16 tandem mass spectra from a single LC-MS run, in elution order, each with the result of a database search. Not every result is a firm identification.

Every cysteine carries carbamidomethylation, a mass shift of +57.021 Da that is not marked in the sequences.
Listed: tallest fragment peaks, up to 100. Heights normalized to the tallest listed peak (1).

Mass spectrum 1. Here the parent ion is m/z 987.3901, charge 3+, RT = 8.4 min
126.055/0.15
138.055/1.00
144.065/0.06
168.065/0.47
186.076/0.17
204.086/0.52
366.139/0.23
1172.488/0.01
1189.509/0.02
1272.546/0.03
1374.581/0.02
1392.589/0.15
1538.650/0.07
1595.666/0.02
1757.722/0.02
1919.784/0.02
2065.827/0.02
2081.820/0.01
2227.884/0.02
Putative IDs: unknown

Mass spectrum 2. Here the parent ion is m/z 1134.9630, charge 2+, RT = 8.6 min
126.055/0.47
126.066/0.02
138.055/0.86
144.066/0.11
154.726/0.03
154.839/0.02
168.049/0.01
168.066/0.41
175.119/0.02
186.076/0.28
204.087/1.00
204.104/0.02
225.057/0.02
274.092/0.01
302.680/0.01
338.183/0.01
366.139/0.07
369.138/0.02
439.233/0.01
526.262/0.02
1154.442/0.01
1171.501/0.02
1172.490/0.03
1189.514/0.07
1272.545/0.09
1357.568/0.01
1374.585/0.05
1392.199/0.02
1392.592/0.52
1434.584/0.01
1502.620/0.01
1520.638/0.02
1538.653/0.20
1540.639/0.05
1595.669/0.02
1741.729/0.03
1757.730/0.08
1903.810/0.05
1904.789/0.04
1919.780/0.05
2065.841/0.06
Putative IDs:
#1 EEQFN(HexNAc3Hex3)STYR (0.90)
Formula: C92H141N17O49 | Precursor error: +2.2 ppm | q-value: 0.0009 | Protein: Immunoglobulin heavy constant gamma 4 (IGHG4, P01861)
Annotated peaks: 138.055: HexNAc fragment | 144.066: HexNAc fragment | 168.066: HexNAc-2H2O | 175.119: y1 | 186.076: HexNAc-H2O | 204.087: HexNAc | 338.183: y2 | 366.139: HexHexNAc | 369.138: b3-H2O | 439.233: y3 | 526.262: y4 | 1741.729: Y3 | 1903.810: Y4 | 2065.841: Y5

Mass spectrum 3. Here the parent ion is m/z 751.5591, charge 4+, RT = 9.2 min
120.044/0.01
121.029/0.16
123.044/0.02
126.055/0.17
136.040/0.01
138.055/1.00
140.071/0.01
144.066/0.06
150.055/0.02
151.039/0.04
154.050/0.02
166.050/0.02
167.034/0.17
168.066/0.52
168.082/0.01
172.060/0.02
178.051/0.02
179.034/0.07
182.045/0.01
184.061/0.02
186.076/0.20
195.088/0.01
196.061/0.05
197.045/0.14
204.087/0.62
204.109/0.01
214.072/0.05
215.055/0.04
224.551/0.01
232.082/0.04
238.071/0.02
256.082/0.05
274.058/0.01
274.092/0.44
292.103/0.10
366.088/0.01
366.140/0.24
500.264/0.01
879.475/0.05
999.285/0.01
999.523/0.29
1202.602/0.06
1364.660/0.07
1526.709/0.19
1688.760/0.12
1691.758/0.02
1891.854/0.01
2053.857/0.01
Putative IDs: no reliable match

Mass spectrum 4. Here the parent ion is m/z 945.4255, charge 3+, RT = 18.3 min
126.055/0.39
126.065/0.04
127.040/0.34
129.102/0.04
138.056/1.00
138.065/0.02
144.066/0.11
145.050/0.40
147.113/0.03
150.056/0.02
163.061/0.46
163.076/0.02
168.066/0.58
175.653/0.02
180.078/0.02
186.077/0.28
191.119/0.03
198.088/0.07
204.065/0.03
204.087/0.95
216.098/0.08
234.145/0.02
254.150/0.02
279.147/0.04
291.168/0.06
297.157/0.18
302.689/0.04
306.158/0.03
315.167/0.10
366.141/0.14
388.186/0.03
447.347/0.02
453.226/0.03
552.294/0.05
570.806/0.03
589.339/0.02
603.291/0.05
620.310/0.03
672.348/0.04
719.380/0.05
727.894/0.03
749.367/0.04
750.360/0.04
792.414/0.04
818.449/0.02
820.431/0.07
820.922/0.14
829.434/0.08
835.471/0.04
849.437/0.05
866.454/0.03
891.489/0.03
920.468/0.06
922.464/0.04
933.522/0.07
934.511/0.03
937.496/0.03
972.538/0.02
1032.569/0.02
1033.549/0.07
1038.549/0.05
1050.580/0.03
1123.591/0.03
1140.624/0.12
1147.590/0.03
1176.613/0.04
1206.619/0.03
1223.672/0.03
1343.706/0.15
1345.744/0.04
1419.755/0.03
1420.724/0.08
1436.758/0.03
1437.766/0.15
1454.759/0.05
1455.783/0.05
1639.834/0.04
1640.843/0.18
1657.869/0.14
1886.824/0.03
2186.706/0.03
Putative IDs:
#1 QSVPAHFVALN(HexNAc2Hex6)GSK picked at isotope +1 (0.90)
Formula: C117H189N21O59 | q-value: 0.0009 | Protein: Complement C2 (C2, P06681)
Annotated peaks: 129.102: y1-H2O | 138.056: HexNAc fragment | 144.066: HexNAc fragment | 147.113: y1 | 168.066: HexNAc-2H2O | 186.077: HexNAc-H2O | 198.088: b2-H2O | 204.087: HexNAc | 216.098: b2 | 234.145: y2 | 291.168: y3 | 297.157: b3-H2O | 306.158: internal PAH | 315.167: b3 | 366.141: HexHexNAc | 388.186: y4-NH3 | 453.226: internal PAHF | 552.294: internal PAHFV | 570.806: y11++ | 589.339: y6 | 603.291: b6-NH3 | 620.310: b6 | 727.894: Y0++ | 749.367: b7-H2O | 750.360: b7-NH3 | 818.449: y8-NH3 | 829.434: Y1++ | 835.471: y8 | 849.437: b8-NH3 | 866.454: b8 | 920.468: b9-NH3 | 937.496: b9 | 972.538: y9 | 1032.569: b10-H2O | 1033.549: b10-NH3 | 1050.580: b10 | 1123.591: y11-NH3 | 1140.624: y11 | 1147.590: b11-NH3 | 1454.759: Y0 | 1657.869: Y1

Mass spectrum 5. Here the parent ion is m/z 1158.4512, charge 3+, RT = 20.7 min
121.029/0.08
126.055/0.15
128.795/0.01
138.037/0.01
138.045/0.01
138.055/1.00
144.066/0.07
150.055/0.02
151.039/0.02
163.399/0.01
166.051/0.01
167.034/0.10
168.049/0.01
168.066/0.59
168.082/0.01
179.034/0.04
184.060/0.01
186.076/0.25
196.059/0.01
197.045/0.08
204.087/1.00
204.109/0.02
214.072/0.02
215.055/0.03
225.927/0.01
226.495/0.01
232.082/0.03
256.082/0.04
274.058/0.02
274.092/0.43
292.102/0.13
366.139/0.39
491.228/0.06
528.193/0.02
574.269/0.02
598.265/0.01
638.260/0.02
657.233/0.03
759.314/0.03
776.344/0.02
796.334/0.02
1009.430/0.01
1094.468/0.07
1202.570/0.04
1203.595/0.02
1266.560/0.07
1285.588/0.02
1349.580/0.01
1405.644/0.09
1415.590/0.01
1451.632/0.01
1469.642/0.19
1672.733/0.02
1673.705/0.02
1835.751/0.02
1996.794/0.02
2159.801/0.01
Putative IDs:
#1 LGN(HexNAc4Hex5NeuAc2)WSAM(ox)PSCK picked at isotope +2 (0.90)
Formula: C137H219N21O78S2 | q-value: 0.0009 | Protein: Beta-2-glycoprotein 1 (APOH, P02749)
Annotated peaks: 138.055: HexNAc fragment | 144.066: HexNAc fragment | 168.066: HexNAc-2H2O | 186.076: HexNAc-H2O | 204.087: HexNAc | 274.092: NeuAc-H2O | 292.102: NeuAc | 366.139: HexHexNAc | 491.228: y4 | 528.193: Hex2HexNAc | 574.269: y5-CH4SO | 638.260: y5 | 657.233: HexHexNAcNeuAc | 759.314: b7-NH3 | 776.344: b7 | 796.334: y7 | 1266.560: Y0 | 1469.642: Y1 | 1672.733: Y2 | 1996.794: Y4

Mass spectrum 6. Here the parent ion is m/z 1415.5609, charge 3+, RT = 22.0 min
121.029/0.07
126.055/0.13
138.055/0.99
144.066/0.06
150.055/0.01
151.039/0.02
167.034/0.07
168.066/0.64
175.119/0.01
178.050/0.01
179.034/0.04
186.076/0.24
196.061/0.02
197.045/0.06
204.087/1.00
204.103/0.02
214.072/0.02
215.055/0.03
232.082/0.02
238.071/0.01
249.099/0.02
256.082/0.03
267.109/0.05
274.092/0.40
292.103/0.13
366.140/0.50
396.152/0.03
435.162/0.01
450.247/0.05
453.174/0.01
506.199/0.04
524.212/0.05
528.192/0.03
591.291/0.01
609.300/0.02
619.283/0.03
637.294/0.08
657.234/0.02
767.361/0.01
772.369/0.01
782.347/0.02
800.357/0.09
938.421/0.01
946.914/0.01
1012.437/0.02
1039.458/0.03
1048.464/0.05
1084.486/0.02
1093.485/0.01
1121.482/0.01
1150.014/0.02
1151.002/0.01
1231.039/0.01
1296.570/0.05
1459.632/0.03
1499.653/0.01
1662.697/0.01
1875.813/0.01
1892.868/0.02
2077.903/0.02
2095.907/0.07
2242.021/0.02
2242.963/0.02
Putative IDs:
#1 EHEGAIYPDN(HexNAc4Hex5Fuc1NeuAc2)TTDFQR picked at isotope +1 (0.90)
Formula: C171H263N29O95 | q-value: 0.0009 | Protein: Ceruloplasmin (CP, P00450)
Annotated peaks: 138.055: HexNAc fragment | 144.066: HexNAc fragment | 168.066: HexNAc-2H2O | 175.119: y1 | 186.076: HexNAc-H2O | 204.087: HexNAc | 249.099: b2-H2O | 267.109: b2 | 274.092: NeuAc-H2O | 292.103: NeuAc | 366.140: HexHexNAc | 396.152: b3 | 435.162: b4-H2O | 450.247: y3 | 453.174: b4 | 506.199: b5-H2O | 524.212: b5 | 528.192: Hex2HexNAc | 609.300: a6 | 619.283: b6-H2O | 637.294: b6 | 657.234: HexHexNAcNeuAc | 767.361: y6 | 782.347: b7-H2O | 800.357: b7 | 946.914: Y0++ | 1012.437: b9 | 1048.464: Y1++ | 1093.485: y9 | 1121.482: Y1+Fuc++ | 1150.014: Y2++ | 1231.039: Y3++ | 2095.907: Y1

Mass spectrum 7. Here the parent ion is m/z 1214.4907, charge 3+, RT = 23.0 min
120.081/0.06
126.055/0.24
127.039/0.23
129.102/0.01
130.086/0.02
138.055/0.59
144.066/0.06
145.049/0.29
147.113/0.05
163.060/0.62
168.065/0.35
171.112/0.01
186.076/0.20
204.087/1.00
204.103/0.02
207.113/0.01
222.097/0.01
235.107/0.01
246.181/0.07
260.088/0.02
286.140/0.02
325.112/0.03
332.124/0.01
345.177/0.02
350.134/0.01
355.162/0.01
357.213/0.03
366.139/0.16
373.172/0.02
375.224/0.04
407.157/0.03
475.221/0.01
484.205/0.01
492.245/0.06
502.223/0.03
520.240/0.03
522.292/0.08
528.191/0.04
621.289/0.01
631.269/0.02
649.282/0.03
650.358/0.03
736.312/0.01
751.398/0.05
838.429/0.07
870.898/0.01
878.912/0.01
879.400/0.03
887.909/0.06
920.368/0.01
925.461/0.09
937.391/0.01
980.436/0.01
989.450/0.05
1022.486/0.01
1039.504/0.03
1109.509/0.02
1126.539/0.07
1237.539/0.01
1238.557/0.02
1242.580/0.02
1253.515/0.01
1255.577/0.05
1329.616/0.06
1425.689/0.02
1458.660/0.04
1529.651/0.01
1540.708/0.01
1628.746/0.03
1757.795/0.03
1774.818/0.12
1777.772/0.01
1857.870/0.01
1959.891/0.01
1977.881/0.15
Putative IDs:
#1 FSDGLESN(HexNAc2Hex9)SSTQFEVK picked at isotope +2 (0.90)
Formula: C146H231N21O85 | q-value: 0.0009
Annotated peaks: 120.081: Imm-F | 129.102: y1-H2O | 130.086: y1-NH3 | 138.055: HexNAc fragment | 144.066: HexNAc fragment | 147.113: y1 | 168.065: HexNAc-2H2O | 171.112: internal GL | 186.076: HexNAc-H2O | 204.087: HexNAc | 207.113: a2 | 235.107: b2 | 246.181: y2 | 260.088: internal SDG | 286.140: internal DGL | 332.124: b3-H2O | 350.134: b3 | 357.213: y3-H2O | 366.139: HexHexNAc | 373.172: internal SDGL | 375.224: y3 | 407.157: b4 | 492.245: a5 | 520.240: b5 | 522.292: y4 | 528.191: Hex2HexNAc | 621.289: a6 | 631.269: b6-H2O | 649.282: b6 | 736.312: b7 | 751.398: y6 | 838.429: y7 | 887.909: Y0++ | 920.368: b9-NH3 | 925.461: y8 | 937.391: b9 | 989.450: Y1++ | 1022.486: y9-NH3 | 1039.504: y9 | 1109.509: y10-NH3 | 1126.539: y10 | 1238.557: y11-NH3 | 1255.577: y11 | 1425.689: y13 | 1529.651: b14 | 1540.708: y14 | 1774.818: Y0 | 1977.881: Y1

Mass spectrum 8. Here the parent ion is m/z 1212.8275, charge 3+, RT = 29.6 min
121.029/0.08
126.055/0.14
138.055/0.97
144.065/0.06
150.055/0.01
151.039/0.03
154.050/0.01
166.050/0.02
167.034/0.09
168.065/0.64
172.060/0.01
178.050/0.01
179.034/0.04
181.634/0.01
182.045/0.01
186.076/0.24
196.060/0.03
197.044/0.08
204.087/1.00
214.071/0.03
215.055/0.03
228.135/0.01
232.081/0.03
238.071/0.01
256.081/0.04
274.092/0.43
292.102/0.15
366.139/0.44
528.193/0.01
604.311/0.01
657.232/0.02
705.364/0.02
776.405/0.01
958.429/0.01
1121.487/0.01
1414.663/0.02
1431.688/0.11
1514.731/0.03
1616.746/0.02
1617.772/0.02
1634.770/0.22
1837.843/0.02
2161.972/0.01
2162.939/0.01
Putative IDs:
#1 LNAENN(HexNAc4Hex5NeuAc2)ATFYFK (0.90)
Formula: C150H230N22O81 | Precursor error: +1.4 ppm | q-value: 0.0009 | Protein: Kininogen-1 (KNG1, P01042)
Annotated peaks: 138.055: HexNAc fragment | 144.065: HexNAc fragment | 168.065: HexNAc-2H2O | 186.076: HexNAc-H2O | 204.087: HexNAc | 228.135: b2 | 274.092: NeuAc-H2O | 292.102: NeuAc | 366.139: HexHexNAc | 528.193: Hex2HexNAc | 604.311: y4 | 657.232: HexHexNAcNeuAc | 705.364: y5 | 776.405: y6 | 958.429: b9-NH3 | 1121.487: b10-NH3 | 1431.688: Y0 | 1634.770: Y1 | 1837.843: Y2 | 2161.972: Y4

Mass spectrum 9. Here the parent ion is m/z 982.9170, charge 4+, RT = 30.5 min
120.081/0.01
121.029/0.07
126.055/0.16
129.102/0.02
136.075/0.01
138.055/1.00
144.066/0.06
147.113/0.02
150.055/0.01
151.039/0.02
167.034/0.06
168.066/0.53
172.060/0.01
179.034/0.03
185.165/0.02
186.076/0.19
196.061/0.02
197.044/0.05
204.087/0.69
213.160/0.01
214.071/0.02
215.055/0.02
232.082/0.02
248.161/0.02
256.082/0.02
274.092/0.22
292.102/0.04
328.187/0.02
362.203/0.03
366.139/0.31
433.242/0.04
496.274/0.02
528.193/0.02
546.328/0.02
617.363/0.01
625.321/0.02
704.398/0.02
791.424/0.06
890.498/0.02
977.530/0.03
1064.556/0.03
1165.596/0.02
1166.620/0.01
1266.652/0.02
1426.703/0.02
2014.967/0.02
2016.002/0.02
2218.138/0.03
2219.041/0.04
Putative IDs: unassigned

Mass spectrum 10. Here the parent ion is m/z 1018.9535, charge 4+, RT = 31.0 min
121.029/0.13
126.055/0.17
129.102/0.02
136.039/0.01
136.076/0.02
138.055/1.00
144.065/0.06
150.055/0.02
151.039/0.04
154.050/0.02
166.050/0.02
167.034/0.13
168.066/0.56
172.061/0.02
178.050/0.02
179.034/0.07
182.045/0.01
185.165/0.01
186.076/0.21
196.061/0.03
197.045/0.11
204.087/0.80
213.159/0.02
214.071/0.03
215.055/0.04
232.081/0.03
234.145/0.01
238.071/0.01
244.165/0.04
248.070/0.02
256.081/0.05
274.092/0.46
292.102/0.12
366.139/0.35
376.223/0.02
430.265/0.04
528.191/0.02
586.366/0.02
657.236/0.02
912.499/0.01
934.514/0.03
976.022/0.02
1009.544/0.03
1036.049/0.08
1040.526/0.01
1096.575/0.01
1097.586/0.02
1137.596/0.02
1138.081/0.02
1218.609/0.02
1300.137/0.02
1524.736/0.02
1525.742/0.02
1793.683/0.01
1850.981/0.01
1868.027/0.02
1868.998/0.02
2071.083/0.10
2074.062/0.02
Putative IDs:
#1 VLYLAAYN(HexNAc4Hex5NeuAc2)CTLRPVSK (0.90)
Formula: C169H274N28O84S | Precursor error: +2.4 ppm | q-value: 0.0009 | Protein: Fetuin-B (FETUB, Q9UGM5)
Annotated peaks: 129.102: y1-H2O | 136.076: Imm-Y | 138.055: HexNAc fragment | 144.065: HexNAc fragment | 168.066: HexNAc-2H2O | 185.165: a2 | 186.076: HexNAc-H2O | 204.087: HexNAc | 213.159: b2 | 234.145: y2 | 274.092: NeuAc-H2O | 292.102: NeuAc | 366.139: HexHexNAc | 376.223: b3 | 430.265: y4 | 528.191: Hex2HexNAc | 586.366: y5 | 657.236: HexHexNAcNeuAc | 934.514: Y0++ | 1036.049: Y1++ | 1137.596: Y2++ | 1218.609: Y3++ | 2071.083: Y1

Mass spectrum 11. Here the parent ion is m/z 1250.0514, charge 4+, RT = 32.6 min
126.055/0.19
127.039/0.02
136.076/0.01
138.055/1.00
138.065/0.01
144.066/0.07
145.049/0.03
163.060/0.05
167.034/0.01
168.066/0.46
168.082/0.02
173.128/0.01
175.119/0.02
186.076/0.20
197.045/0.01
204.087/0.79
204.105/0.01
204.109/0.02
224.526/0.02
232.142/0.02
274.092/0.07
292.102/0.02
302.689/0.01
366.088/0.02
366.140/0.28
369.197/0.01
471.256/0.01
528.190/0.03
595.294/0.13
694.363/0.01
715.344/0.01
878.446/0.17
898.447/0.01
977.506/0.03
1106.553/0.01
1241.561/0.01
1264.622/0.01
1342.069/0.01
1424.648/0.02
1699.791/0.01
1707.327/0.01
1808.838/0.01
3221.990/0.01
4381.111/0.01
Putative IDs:
#1 SLGNVNFTVSAEALESQELCGTEVPSVPEHGR, glycosylated (about 1582 Da of glycan, composition uncertain), taking the precursor as the M+2 isotope peak (0.90)
Annotated peaks: 138.055: HexNAc fragment | 144.066: HexNAc fragment | 168.066: HexNAc-2H2O | 173.128: a2 | 175.119: y1 | 186.076: HexNAc-H2O | 204.087: HexNAc | 232.142: y2 | 366.140: HexHexNAc | 369.197: y3 | 471.256: b5 | 528.190: Hex2HexNAc | 595.294: y5 | 694.363: y6 | 715.344: b7-NH3 | 878.446: y8 | 977.506: y9 | 1106.553: y10 | 1241.561: y23++ | 1264.622: y12 | 1424.648: y13 | 1707.327: Y0++ | 1808.838: Y1++

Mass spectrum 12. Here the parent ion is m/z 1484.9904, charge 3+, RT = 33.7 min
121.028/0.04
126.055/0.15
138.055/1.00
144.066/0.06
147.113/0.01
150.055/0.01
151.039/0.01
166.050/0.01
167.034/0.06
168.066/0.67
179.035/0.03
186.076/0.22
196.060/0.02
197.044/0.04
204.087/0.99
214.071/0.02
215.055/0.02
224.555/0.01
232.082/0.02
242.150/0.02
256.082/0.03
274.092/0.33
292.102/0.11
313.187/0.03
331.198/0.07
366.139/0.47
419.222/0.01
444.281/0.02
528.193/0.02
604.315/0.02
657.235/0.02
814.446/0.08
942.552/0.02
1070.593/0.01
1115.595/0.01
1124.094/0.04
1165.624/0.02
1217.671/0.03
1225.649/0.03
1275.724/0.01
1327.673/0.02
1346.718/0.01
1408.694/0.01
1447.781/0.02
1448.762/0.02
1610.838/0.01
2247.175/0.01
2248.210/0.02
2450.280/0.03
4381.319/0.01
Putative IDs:
#1 LQAPLN(HexNAc4Hex5NeuAc2)YTEFQKPICLPSK picked at isotope +1 (0.90)
Formula: C187H299N31O90S | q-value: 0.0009 | Protein: Plasma kallikrein (KLKB1, P03952)
Annotated peaks: 138.055: HexNAc fragment | 144.066: HexNAc fragment | 147.113: y1 | 168.066: HexNAc-2H2O | 186.076: HexNAc-H2O | 204.087: HexNAc | 242.150: b2 | 274.092: NeuAc-H2O | 292.102: NeuAc | 313.187: b3 | 331.198: y3 | 366.139: HexHexNAc | 444.281: y4 | 528.193: Hex2HexNAc | 604.315: y5 | 657.235: HexHexNAcNeuAc | 814.446: y7 | 942.552: y8 | 1070.593: y9 | 1124.094: Y0++ | 1217.671: y10 | 1225.649: Y1++ | 1346.718: y11 | 1447.781: y12 | 1610.838: y13 | 2247.175: Y0 | 2450.280: Y1

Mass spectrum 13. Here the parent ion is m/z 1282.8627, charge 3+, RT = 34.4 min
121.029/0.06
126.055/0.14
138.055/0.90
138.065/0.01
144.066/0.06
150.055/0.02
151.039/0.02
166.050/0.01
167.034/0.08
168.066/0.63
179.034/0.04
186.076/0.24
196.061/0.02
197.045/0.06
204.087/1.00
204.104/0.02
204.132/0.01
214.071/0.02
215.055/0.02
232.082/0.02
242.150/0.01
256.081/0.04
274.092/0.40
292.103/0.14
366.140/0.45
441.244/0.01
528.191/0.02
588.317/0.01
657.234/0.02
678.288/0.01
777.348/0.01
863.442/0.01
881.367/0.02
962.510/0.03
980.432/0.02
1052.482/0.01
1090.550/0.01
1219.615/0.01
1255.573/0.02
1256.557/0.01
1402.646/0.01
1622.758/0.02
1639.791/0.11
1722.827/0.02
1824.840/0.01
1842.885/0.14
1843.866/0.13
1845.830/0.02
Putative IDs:
#1 AGLQAFFQVQECN(HexNAc4Hex5NeuAc2)K picked at isotope +2 (0.90)
Formula: C156H246N26O83S | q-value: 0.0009 | Protein: Ceruloplasmin (CP, P00450)
Annotated peaks: 138.055: HexNAc fragment | 144.066: HexNAc fragment | 168.066: HexNAc-2H2O | 186.076: HexNAc-H2O | 204.087: HexNAc | 242.150: b3 | 274.092: NeuAc-H2O | 292.103: NeuAc | 366.140: HexHexNAc | 441.244: b5 | 528.191: Hex2HexNAc | 588.317: b6 | 657.234: HexHexNAcNeuAc | 678.288: y5 | 777.348: y6 | 863.442: b8 | 962.510: b9 | 1052.482: y8 | 1219.615: b11 | 1639.791: Y0 | 1842.885: Y1

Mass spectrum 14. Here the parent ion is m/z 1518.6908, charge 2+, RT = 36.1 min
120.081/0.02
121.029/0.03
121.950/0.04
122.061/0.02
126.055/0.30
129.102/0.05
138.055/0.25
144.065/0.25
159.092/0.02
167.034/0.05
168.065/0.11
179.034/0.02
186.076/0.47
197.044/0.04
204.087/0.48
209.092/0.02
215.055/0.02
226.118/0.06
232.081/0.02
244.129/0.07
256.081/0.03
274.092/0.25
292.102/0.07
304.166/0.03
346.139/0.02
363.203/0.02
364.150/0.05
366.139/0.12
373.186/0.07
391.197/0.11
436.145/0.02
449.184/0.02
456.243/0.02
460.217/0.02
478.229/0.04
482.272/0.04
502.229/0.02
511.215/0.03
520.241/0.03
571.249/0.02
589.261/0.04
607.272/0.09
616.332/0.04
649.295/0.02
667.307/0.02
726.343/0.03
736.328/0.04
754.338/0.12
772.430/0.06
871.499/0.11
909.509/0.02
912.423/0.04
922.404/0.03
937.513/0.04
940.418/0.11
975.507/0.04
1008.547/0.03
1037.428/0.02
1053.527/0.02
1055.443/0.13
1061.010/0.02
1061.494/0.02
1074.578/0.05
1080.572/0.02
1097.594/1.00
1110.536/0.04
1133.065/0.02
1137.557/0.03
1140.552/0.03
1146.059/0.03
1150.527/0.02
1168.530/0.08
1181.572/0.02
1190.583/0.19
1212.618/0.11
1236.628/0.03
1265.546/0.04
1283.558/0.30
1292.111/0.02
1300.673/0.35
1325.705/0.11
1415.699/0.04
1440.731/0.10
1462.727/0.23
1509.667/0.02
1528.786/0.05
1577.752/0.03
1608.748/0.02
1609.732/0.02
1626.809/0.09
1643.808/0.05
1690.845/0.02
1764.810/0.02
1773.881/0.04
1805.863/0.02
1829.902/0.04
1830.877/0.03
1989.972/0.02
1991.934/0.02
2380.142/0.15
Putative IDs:
#1 DKFSEFWDLDPEVRPTSAVAA plus O-linked sugar of composition HexNAc1Hex1NeuAc1 (+656.228 Da), site not determined (0.90)
Annotated peaks: 120.081: Imm-F | 138.055: HexNAc fragment | 144.065: HexNAc fragment | 159.092: Imm-W | 168.065: HexNAc-2H2O | 186.076: HexNAc-H2O | 204.087: HexNAc | 226.118: b2-H2O | 244.129: b2 | 274.092: NeuAc-H2O | 292.102: NeuAc | 346.139: internal FSE-H2O | 363.203: a3 | 364.150: internal FSE | 366.139: HexHexNAc | 373.186: b3-H2O | 391.197: b3 | 449.184: internal FWD | 456.243: internal PTSAV | 460.217: b4-H2O | 478.229: b4 | 482.272: internal PEVR | 511.215: internal FSEF | 589.261: b5-H2O | 607.272: b5 | 616.332: y7 | 726.343: a6 | 736.328: b6-H2O | 754.338: b6 | 772.430: y8 | 871.499: y9 | 912.423: a7 | 922.404: b7-H2O | 940.418: b7 | 1037.428: b8-H2O | 1055.443: b8 | 1080.572: y11-NH3 | 1097.594: y11 | 1110.536: b19++ | 1133.065: y20++ | 1146.059: b20++ | 1150.527: b9-H2O | 1168.530: b9 | 1190.583: Y0++ | 1212.618: y12 | 1265.546: b10-H2O | 1283.558: b10 | 1292.111: Y1++ | 1325.705: y13 | 1440.731: y14 | 1626.809: y15 | 1764.810: b14 | 1773.881: y16 | 2380.142: Y0

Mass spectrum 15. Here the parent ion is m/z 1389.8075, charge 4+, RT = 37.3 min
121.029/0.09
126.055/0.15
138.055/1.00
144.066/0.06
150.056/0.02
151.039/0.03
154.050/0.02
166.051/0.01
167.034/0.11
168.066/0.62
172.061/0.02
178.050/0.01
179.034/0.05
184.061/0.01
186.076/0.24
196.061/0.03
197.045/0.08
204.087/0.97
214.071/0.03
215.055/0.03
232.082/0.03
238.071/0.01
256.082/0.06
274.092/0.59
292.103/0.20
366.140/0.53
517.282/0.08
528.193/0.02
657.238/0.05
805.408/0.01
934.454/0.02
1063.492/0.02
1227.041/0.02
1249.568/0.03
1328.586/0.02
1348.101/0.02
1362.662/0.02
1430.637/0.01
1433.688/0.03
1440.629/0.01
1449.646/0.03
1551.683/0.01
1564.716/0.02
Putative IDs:
#1 ELPGVCN(HexNAc5Hex6NeuAc3)ETMMALWEECKPCLK (0.90)
Formula: C223H359N37O115S5 | Precursor error: +0.4 ppm | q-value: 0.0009 | Protein: Clusterin (CLU, P10909)
Annotated peaks: 138.055: HexNAc fragment | 144.066: HexNAc fragment | 168.066: HexNAc-2H2O | 186.076: HexNAc-H2O | 204.087: HexNAc | 274.092: NeuAc-H2O | 292.103: NeuAc | 366.140: HexHexNAc | 517.282: y4 | 528.193: Hex2HexNAc | 657.238: HexHexNAcNeuAc | 805.408: y6 | 934.454: y7 | 1063.492: y8 | 1227.041: y20++ | 1249.568: y9 | 1348.101: Y0++ | 1362.662: y10 | 1433.688: y11 | 1449.646: Y1++ | 1564.716: y12

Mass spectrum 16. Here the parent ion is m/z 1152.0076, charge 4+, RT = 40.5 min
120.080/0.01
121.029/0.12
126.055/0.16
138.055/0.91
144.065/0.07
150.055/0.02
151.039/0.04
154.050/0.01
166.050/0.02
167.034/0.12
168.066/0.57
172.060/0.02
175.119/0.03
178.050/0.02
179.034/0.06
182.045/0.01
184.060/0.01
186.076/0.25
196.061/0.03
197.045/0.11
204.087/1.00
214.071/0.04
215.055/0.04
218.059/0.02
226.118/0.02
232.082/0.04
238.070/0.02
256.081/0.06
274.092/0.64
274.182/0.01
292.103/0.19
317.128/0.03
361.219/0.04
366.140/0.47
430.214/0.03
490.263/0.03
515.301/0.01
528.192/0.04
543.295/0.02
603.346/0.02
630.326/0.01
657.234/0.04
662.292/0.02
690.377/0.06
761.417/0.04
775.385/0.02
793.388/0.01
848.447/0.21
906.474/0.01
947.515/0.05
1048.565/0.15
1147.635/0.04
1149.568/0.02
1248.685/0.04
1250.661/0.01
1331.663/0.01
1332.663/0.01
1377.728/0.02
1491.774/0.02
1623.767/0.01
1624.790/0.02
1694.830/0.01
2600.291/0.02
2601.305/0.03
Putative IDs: unknown

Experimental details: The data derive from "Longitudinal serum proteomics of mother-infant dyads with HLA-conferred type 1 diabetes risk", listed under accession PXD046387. The biological material was derived from Homo sapiens. Serum proteomes were profiled longitudinally in mother-infant dyads with HLA-conferred type 1 diabetes susceptibility, where infants were weaned to extensively hydrolyzed or regular infant formula. Maternal samples were taken in pregnancy, at delivery and postpartum, and infant samples from cord blood onward, to study feeding effects, dyad correlations and perinatal and age-related changes. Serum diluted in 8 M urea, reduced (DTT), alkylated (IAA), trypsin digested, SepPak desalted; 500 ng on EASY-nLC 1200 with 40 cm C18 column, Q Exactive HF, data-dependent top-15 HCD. The sample: material: serum; clinical group: HLA-conferred type 1 diabetes risk; time: time of delivery. The proteins had been digested by trypsin. Instrument used: Q Exactive HF. Fragmentation used: HCD.